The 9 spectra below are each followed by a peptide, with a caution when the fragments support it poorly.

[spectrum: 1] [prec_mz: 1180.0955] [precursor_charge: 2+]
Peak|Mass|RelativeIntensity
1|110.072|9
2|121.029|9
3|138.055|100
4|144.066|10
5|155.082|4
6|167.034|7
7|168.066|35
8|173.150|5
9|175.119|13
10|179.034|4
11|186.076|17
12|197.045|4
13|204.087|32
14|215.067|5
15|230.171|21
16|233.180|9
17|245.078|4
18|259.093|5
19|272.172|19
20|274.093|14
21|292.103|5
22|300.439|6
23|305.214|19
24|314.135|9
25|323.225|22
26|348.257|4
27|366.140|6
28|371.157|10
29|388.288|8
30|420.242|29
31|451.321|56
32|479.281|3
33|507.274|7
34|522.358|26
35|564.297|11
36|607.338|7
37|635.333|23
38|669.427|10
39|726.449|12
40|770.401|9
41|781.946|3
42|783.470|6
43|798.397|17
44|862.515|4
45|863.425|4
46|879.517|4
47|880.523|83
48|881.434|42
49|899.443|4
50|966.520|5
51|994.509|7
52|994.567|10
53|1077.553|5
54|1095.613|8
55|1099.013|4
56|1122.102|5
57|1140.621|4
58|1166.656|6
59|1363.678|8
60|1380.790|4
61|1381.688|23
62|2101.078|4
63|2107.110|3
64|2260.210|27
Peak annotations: 451.321 y1 | 522.358 y2 | 669.427 y3 | 726.449 y4 | 783.470 y5 | 880.523 y6 | 994.567 y7 | 1095.613 y8 | 1166.656 y9 | 1380.790 y11 | 420.242 b1 | 507.274 b2 | 564.297 b3 | 635.333 b4 | 798.397 b5 | 881.434 b6-H3PO4 | 1381.688 b11-H3PO4 | 479.281 a2 | 607.338 a4 | 770.401 a5 | 155.082 PG internal | 305.214 cleaved tag
Best hit: (tmtpro)-DSGAYT(ph)LTATNPGGFAK(tmtpro)
Est. probability: 0.55
Other candidates: (tmtpro)-DSGAYTLT(ph)ATNPGGFAK(tmtpro), 0.40
These differ only in where the modification sits.

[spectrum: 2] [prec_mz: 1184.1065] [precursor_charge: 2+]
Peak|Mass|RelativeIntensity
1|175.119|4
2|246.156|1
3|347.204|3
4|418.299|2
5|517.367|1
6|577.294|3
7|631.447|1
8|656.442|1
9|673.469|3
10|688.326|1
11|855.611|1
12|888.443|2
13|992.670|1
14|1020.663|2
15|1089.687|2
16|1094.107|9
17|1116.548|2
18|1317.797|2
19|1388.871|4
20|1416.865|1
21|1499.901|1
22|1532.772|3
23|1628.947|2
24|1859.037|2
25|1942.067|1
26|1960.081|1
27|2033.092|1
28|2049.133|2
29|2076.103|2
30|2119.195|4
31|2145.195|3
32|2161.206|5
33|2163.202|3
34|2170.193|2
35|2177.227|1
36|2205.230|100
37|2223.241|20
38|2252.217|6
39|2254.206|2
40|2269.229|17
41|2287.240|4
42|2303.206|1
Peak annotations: 175.119 y1 | 246.156 y2 | 347.204 y3 | 577.294 y5 | 418.299 b1 | 517.367 b2 | 673.469 b3 | 1020.663 b6 | 688.326 y6-H2O | 888.443 y8-CH4SO | 1116.548 y10-CH4SO | 656.442 b3-NH3 | 1089.687 b7-H3PO4 | 1317.797 b9-H3PO4 | 1416.865 b10-H3PO4 | 992.670 a6
Best hit: (tmtpro)-LVRPLHS(ph)VEVM(ox)ETETAR
Est. probability: 0.90
Error: -0.2 ppm
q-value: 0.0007
Residues whose order the peaks leave open: P4-H6, S7-E12, T13-E14

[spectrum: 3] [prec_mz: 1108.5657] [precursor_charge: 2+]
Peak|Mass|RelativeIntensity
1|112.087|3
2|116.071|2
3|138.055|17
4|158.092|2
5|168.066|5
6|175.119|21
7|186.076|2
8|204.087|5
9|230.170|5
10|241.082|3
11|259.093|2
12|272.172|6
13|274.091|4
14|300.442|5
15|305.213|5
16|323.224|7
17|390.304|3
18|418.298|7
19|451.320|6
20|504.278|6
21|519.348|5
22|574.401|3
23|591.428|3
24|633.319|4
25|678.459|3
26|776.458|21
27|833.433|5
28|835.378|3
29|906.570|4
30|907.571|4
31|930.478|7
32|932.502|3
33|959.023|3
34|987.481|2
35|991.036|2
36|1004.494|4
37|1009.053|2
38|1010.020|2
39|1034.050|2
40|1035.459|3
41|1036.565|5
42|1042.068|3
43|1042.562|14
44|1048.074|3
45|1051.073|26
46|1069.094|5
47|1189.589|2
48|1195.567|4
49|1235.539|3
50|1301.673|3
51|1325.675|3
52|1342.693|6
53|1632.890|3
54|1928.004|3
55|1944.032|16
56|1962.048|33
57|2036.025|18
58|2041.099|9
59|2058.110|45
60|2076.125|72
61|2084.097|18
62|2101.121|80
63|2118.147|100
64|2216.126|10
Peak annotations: 175.119 y1 | 504.278 y4 | 633.319 y5 | 1004.494 y8 | 418.298 b1 | 574.401 b2 | 776.458 b4 | 158.092 y1-NH3 | 1342.693 y11-H3PO4 | 1944.032 b14-H3PO4 | 390.304 a1 | 2216.126 precursor | 112.087 imm. R-NH3 | 305.213 cleaved tag
Best hit: (tmtpro)-LRSDLS(ph)RELEEISER
Est. probability: 0.90
Error: -0.1 ppm
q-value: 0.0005
Residues whose order the peaks leave open: S3-D4, L5-R7, E8-E10, I12-E14

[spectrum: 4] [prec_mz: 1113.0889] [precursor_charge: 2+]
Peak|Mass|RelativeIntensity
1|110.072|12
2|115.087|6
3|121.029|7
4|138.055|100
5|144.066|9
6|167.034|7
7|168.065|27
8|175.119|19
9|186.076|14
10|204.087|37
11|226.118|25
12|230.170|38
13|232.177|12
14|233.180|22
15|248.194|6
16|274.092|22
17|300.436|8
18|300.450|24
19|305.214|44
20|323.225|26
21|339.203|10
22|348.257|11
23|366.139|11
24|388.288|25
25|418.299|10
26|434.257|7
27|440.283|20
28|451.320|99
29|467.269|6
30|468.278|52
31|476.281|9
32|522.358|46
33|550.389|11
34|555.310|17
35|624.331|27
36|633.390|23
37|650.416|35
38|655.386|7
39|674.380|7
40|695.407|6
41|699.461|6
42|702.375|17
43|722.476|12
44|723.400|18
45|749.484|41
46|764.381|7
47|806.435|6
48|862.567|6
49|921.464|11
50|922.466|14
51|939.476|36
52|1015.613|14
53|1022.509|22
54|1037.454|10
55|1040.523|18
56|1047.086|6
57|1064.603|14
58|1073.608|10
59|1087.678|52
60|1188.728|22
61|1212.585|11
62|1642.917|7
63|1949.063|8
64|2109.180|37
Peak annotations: 451.320 y1 | 522.358 y2 | 650.416 y3 | 749.484 y4 | 862.567 y5 | 1087.678 y7 | 1188.728 y8 | 468.278 b1 | 555.310 b2 | 1037.454 b6 | 633.390 y3-NH3 | 624.331 b3-H3PO4 | 723.400 b4-H3PO4 | 939.476 b6-H3PO4 | 1040.523 b7-H3PO4 | 440.283 a1 | 339.203 PQI internal | 305.214 cleaved tag
Best hit: (tmtpro)-YSS(ph)VTDTPQIVQAK(tmtpro)
Est. probability: 0.90
Other candidates: (tmtpro)-YSSVT(ph)DTPQIVQAK(tmtpro), 0.10
These differ only in where the modification sits.
Error: -0.2 ppm
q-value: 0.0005
Residues whose order the peaks leave open: S3-D6, P8-Q9

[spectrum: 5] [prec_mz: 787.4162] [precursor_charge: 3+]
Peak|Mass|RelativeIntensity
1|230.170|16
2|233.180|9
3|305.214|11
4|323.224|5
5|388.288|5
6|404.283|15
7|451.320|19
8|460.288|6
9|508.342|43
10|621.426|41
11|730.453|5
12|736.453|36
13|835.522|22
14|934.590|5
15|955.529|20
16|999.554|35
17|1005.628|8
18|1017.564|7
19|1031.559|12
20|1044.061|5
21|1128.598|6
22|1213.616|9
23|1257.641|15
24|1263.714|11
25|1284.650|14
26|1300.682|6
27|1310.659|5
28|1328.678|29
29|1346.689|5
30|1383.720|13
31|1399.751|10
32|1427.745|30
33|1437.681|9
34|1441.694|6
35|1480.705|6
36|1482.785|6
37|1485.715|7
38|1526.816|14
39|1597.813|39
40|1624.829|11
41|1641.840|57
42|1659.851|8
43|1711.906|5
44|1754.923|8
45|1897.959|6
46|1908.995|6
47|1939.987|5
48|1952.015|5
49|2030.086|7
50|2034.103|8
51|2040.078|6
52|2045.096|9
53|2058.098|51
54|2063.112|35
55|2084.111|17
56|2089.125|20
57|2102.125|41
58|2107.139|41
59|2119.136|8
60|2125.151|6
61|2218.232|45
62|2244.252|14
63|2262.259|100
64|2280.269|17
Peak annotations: 451.320 y1 | 508.342 y2 | 621.426 y3 | 736.453 y4 | 835.522 y5 | 934.590 y6 | 1005.628 y7 | 1263.714 y9 | 404.283 b1 | 730.453 b4-H3PO4 | 999.554 b7-H3PO4 | 1128.598 b8-H3PO4 | 1257.641 b9-H3PO4 | 1328.678 b10-H3PO4 | 1427.745 b11-H3PO4 | 1526.816 b12-H3PO4 | 1641.840 b13-H3PO4 | 1754.923 b14-H3PO4 | 305.214 cleaved tag
Best hit: (tmtpro)-VTS(ph)RGPDEEAVVDLGK(tmtpro)
Est. probability: 0.65
Other candidates: (tmtpro)-VT(ph)SRGPDEEAVVDLGK(tmtpro), 0.35
These differ only in where the modification sits.

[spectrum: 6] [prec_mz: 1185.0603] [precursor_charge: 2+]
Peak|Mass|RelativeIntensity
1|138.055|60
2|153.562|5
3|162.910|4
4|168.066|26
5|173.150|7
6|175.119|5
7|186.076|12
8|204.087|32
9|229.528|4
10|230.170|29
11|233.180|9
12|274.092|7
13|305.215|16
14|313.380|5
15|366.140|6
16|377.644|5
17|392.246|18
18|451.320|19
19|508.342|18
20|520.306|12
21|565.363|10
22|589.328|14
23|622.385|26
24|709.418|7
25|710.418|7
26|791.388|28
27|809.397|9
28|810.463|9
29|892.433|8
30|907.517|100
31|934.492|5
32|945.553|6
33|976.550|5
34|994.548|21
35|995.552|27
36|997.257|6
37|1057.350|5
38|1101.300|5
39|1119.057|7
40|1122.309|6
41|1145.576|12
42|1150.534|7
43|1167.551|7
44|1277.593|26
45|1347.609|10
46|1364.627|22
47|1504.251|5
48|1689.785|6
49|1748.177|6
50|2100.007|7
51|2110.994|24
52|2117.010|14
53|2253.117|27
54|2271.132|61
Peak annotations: 451.320 y1 | 508.342 y2 | 565.363 y3 | 622.385 y4 | 709.418 y5 | 810.463 y6 | 907.517 y7 | 392.246 b1 | 520.306 b2 | 809.397 b5 | 1167.551 b8 | 589.328 b3-H2O | 791.388 b5-H2O | 892.433 b6-H2O | 1277.593 b9-H2O | 1364.627 b10-H3PO4 | 305.215 cleaved tag
Best hit: (tmtpro)-SQSSDTEQQS(ph)PTSGGGK(tmtpro)
Est. probability: 0.45
Other candidates: (tmtpro)-SQSSDT(ph)EQQSPTSGGGK(tmtpro), 0.40; (tmtpro)-SQS(ph)SDTEQQSPTSGGGK(tmtpro), 0.10
These differ only in where the modification sits.

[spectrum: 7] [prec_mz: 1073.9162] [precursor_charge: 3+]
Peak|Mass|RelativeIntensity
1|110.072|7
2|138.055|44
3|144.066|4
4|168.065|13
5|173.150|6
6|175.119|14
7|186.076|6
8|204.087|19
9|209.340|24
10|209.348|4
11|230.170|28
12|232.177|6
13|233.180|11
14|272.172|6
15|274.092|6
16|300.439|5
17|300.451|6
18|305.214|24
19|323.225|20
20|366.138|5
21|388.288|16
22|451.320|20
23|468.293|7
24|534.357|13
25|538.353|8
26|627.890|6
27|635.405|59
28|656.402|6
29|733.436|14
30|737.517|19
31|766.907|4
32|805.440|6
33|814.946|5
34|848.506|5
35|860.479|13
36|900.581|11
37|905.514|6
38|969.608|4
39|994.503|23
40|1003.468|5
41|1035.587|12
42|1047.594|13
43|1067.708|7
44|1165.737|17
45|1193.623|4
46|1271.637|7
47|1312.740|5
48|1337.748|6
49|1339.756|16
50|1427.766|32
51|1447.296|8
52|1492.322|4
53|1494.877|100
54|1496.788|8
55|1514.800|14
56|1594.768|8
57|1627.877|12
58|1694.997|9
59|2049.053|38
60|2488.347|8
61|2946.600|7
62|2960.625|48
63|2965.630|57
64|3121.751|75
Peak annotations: 451.320 y1 | 538.353 y2 | 635.405 y3 | 1067.708 y4 | 534.357 y4^2+ | 1494.877 y9 | 1694.997 y11 | 905.514 y12^2+ | 737.517 b1 | 900.581 b2 | 969.608 b3-H3PO4 | 1312.740 b6-H3PO4 | 1427.766 b7-H3PO4 | 1514.800 b8-H3PO4 | 1594.768 b8-H2O | 1627.877 b9-H3PO4 | 860.479 PSGGEK(tmtpro) internal | 305.214 cleaved tag
Best hit: (tmtpro)-K(tmtpro)YS(ph)EVDDSLPSGGEK(tmtpro)PSK(tmtpro)
Est. probability: 0.99
Error: +1.5 ppm
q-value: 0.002
Residues whose order the peaks leave open: S3-D6, S8-L9, P10-E14

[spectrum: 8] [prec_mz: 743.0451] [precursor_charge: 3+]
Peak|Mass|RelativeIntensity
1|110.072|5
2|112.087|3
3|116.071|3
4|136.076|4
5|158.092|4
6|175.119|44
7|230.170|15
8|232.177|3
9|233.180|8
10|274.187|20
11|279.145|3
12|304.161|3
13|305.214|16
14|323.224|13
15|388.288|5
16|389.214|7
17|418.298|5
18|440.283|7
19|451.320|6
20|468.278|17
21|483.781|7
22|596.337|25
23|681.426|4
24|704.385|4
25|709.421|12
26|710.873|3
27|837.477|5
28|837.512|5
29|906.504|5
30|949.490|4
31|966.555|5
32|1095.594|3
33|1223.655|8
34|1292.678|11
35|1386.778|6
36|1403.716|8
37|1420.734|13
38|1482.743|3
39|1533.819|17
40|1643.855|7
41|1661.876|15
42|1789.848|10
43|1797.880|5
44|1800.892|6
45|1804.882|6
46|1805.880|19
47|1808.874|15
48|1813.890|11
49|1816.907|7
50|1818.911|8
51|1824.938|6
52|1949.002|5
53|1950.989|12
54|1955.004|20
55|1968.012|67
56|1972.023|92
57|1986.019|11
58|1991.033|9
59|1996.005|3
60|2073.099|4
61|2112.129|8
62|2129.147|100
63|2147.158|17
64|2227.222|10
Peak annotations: 175.119 y1 | 304.161 y2 | 837.512 y4 | 966.555 y5 | 483.781 y5^2+ | 1095.594 y6 | 1223.655 y7 | 468.278 b1 | 596.337 b2 | 709.421 b3 | 837.477 b4 | 158.092 y1-NH3 | 1292.678 y8-H3PO4 | 1420.734 y9-H3PO4 | 710.873 y9-H3PO4^2+ | 1533.819 y10-H3PO4 | 1661.876 y11-H3PO4 | 906.504 b5-H3PO4 | 440.283 a1 | 681.426 a3 | 112.087 imm. R-NH3 | 136.076 imm. Y | 305.214 cleaved tag
Best hit: (tmtpro)-YQLQS(ph)QEETK(tmtpro)ER
Est. probability: 0.99
Error: -2.0 ppm
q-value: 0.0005
Residues whose order the peaks leave open: T9-K10

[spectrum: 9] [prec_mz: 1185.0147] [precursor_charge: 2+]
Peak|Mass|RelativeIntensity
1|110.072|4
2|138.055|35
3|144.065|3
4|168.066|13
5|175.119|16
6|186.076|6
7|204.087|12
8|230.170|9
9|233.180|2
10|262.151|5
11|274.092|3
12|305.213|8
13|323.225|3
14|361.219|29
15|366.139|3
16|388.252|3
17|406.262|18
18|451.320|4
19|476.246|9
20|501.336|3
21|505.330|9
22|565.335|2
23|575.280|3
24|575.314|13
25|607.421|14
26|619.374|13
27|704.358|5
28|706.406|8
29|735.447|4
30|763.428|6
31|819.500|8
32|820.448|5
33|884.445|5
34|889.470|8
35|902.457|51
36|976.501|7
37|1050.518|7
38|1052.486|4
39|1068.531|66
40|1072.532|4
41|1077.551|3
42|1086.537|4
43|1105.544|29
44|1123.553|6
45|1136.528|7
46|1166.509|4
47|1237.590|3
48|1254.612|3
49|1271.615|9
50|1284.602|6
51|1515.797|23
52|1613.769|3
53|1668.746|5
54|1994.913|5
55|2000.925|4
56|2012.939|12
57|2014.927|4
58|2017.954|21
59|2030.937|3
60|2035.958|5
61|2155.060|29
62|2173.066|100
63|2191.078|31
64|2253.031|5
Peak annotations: 175.119 y1 | 262.151 y2 | 361.219 y3 | 476.246 y4 | 575.314 y5 | 704.358 y6 | 902.457 y8 | 1166.509 y10 | 406.262 b1 | 505.330 b2 | 619.374 b3 | 706.406 b4 | 763.428 b5 | 820.448 b6 | 884.445 y8-H2O | 1068.531 y10-H3PO4 | 1284.602 y12-H3PO4 | 889.470 b7-H3PO4 | 976.501 b8-H3PO4 | 1105.544 b9-H3PO4 | 305.213 cleaved tag
Best hit: (tmtpro)-TVNSGGS(ph)SEPS(ph)PTEVDVSR
Est. probability: 0.95
Error: -0.4 ppm
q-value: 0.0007
Residues whose order the peaks leave open: S7-E9, P10-S11, P12-T13

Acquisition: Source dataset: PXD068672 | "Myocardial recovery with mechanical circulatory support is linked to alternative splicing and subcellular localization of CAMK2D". Sampled organism(s): Homo sapiens. The study looks for molecular signatures of myocardial recovery after left ventricular assist device (LVAD) support in heart failure. Paired pre- and post-LVAD left ventricular samples from responders and non-responders, plus non-failing control hearts, were profiled by TMTpro quantitative proteomics and phosphoproteomics. The protein sample was treated with trypsin for digestion. Recorded on Q Exactive HF-X. Multiply charged fragments may be listed at their singly charged m/z, since the data were charge-deconvoluted.